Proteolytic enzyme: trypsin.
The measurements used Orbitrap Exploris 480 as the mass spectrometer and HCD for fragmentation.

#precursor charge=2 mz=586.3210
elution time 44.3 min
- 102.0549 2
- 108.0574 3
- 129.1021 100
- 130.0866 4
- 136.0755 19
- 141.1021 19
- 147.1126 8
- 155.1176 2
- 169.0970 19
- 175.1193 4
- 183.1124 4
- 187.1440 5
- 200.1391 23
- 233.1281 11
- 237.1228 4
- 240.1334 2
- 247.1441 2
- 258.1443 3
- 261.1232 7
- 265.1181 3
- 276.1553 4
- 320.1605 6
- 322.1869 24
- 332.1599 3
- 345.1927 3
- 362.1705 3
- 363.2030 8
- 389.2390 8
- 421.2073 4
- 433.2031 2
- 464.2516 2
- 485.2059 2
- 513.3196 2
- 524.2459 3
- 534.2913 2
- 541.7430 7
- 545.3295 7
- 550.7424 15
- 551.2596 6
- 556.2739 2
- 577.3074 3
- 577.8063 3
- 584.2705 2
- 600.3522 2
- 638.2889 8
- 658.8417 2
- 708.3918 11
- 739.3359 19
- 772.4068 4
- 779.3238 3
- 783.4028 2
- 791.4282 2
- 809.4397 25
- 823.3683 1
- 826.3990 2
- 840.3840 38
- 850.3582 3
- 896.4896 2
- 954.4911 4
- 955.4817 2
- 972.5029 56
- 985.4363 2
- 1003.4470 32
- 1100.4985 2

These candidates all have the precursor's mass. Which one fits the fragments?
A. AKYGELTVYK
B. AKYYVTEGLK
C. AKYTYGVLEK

C, peptide AKYTYGVLEK. Matches (b and y ions) = 5 for A, 5 for B and 12 for C.

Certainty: 0.99
Ions assigned:
m/z 147.1126: y1 +K
m/z 276.1553: y2 +E
m/z 389.2390: y3 +L
m/z 545.3295: y5 +GV
m/z 708.3918: y6 +Y
m/z 809.4397: y7 +T
m/z 972.5029: y8 +Y
m/z 200.1391: b2 +AK
m/z 363.2030: b3 +Y
m/z 464.2516: b4 +T
m/z 783.4028: b7 +YGV
m/z 896.4896: b8 +L
m/z 129.1021: y1-H2O
m/z 130.0866: y1-NH3
m/z 258.1443: y2-H2O
m/z 791.4282: y7-H2O
m/z 954.4911: y8-H2O
m/z 955.4817: y8-NH3
m/z 183.1124: b2-NH3
m/z 345.1927: b3-H2O
m/z 577.8063: prec-NH3++
m/z 320.1605: int YGV
m/z 421.2073: int TYGV
m/z 485.2059: int YTYG
m/z 556.2739: int KYTY
m/z 102.0549: immonium E
m/z 136.0755: immonium Y
Probably mixed in: APYTTNSDFR, charge 2, m/z 586.27; its peaks: b2 169.0970, y1 175.1193, y2 322.1869, b3 332.1599, y4 524.2459, y5 638.2889, y6 739.3359, y7 840.3840, b8 850.3582, y8 1003.4470, y9 1100.4985